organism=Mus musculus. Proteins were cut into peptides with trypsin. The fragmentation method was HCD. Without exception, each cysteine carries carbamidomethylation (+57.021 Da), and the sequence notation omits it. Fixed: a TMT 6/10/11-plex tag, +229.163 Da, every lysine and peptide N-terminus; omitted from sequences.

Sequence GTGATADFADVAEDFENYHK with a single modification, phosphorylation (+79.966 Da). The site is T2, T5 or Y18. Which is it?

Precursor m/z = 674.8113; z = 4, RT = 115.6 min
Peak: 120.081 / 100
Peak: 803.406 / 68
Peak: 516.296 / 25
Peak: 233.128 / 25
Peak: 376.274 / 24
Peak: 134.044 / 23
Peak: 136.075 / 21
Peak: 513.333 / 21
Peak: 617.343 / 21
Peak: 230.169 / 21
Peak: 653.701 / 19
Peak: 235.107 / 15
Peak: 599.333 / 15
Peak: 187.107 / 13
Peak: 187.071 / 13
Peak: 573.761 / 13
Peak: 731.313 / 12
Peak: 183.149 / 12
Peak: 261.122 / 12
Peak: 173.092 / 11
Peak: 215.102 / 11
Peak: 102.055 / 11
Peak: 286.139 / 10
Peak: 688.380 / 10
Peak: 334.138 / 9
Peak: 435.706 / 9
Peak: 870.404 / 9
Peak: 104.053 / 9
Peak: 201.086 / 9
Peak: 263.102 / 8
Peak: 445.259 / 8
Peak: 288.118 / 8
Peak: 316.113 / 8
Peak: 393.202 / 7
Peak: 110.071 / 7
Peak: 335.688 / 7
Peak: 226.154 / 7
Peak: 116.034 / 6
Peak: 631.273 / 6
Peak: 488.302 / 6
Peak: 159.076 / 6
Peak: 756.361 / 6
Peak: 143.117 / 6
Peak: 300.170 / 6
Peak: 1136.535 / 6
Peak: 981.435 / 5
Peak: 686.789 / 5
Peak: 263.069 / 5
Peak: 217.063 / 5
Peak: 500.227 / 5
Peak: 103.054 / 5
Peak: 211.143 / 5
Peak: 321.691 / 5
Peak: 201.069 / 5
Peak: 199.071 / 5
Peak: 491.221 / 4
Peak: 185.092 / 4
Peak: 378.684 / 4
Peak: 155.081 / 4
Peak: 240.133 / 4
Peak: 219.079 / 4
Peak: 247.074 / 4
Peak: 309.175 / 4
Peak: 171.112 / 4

The modification is placed on Y18, which gives GTGATADFADVAEDFENY(ph)HK. The assignment to Y18 agrees with y6(2+) at 573.761, b5 at 617.343 and b7 at 803.406, while the assignment to T5 does not. A fit to b4 at 516.296, b5 at 617.343 and b7 at 803.406 is obtained with Y18 and not with T2.

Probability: 0.99
Ion assignments: 102.06 (imm E) | 110.07 (imm H) | 120.08 (imm F) | 136.08 (imm Y) | 143.12 (internal-VA-28) | 155.08 (internal-AT-18) | 159.08 (internal-TG) | 171.11 (internal-VA) | 173.09 (internal-AT) | 187.07 (internal-AD) | 187.11 (internal-DV-28) | 201.09 (internal-AE) | 215.10 (internal-DV) | 230.17 (tag ion) | 235.11 (internal-DF-28) | 263.10 (internal-DF) | 286.14 (internal-ADV) | 288.12 (internal-TAD) | 316.11 (internal-AED) | 334.14 (internal-ADF) | 376.27 (y1) | 378.68 (y3(2+)) | 435.71 (y4(2+)) | 445.26 (b3) | 488.30 (a4) | 491.22 (y5-18(2+)) | 500.23 (y5(2+)) | 513.33 (y2) | 516.30 (b4) | 573.76 (y6(2+)) | 599.33 (b5-18) | 617.34 (b5) | 631.27 (y7(2+)) | 686.79 (y8-18(2+)) | 688.38 (b6) | 731.31 (y9(2+)) | 756.36 (y3) | 803.41 (b7) | 870.40 (y4) | 981.44 (y5-18) | 1136.54 (b10)